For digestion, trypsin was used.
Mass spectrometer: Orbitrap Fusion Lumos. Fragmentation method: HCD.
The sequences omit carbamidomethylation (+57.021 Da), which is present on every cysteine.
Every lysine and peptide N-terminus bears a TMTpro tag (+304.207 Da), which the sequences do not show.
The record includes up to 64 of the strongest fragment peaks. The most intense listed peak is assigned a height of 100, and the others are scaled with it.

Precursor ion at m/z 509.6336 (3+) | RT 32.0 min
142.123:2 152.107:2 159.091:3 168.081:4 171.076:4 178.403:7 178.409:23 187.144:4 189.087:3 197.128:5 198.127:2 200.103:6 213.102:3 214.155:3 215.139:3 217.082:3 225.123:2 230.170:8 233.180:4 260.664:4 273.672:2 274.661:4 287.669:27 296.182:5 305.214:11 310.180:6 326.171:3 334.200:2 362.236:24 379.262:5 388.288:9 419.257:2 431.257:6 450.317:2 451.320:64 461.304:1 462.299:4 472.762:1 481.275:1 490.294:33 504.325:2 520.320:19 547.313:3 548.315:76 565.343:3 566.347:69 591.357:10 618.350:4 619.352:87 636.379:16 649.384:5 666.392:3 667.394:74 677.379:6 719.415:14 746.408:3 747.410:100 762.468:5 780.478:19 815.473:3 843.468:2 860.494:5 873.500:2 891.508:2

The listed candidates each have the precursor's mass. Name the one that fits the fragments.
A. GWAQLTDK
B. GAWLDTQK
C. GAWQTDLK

Candidate A: GWAQLTDK.

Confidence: 0.99
Fragment annotation: 159.091 imm W, 187.144 int(LT-CO), 189.087 int(TD-CO), 197.128 int(LT-H2O), 200.103 int(AQ), 215.139 int(LT), 217.082 int(TD), 305.214 intact tag, 334.200 y3++, 362.236 b1, 451.320 y1, 490.294 y6++, 520.320 a2, 548.315 b2, 566.347 y2, 591.357 a3, 619.352 b3, 649.384 y3-H2O, 667.394 y3, 719.415 a4, 747.410 b4, 762.468 y4-H2O, 780.478 y4, 843.468 b5-NH3, 860.494 b5, 891.508 y5-NH3